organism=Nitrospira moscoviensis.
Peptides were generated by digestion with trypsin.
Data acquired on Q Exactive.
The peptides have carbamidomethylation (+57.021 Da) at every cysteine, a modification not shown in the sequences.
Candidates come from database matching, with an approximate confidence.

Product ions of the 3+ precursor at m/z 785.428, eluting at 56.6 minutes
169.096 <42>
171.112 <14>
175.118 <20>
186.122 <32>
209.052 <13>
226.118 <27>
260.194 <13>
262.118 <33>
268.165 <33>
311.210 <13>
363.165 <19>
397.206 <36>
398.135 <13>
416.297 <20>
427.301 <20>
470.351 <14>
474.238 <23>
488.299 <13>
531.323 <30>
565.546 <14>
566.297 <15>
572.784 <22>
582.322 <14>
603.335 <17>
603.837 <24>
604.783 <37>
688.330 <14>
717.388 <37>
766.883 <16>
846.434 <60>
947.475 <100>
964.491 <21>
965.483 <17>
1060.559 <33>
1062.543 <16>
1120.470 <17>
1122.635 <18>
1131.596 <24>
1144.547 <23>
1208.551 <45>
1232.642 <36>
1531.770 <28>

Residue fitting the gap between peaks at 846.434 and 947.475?
Between the peaks lies a gap of 101.041, matching threonine (T), for which the residue mass is 101.048.

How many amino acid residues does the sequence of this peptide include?
Its length is 22 residues.

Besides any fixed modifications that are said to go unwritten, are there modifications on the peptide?
No modification to report.

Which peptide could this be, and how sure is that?
KIGKPAVEPMATALTEADDRLK
Posterior probability: 0.99
Alternatives: nothing close

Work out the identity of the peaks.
[(947.475, "y8"), (846.434, "y7"), (169.096, "int PA"), (717.388, "y6"), (397.206, "int PAVE"), (1232.642, "y11"), (268.165, "int PAV"), (1060.559, "y9"), (186.122, "int GK"), (531.323, "y4"), (1531.770, "y14"), (1131.596, "y10"), (603.837, "b12-H2O²⁺ isotope"), (474.238, "y8²⁺"), (964.491, "y18²⁺"), (416.297, "y3"), (427.301, "b4"), (1122.635, "b11"), (603.335, "b12-H2O²⁺"), (566.297, "y10²⁺"), (171.112, "int IG"), (260.194, "y2")]

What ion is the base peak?
What appears at m/z 947.475 is y8, namely the last 8 residues (TEADDRLK), charge 1+.

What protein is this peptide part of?
HEAT repeat domain-containing protein (NITMOv2_4495, A0A0K2GJ17), residues 186 to 207.

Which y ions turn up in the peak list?
y2, y3, y4, y6, y7, y8, y9, y10, y11, y14 and y18.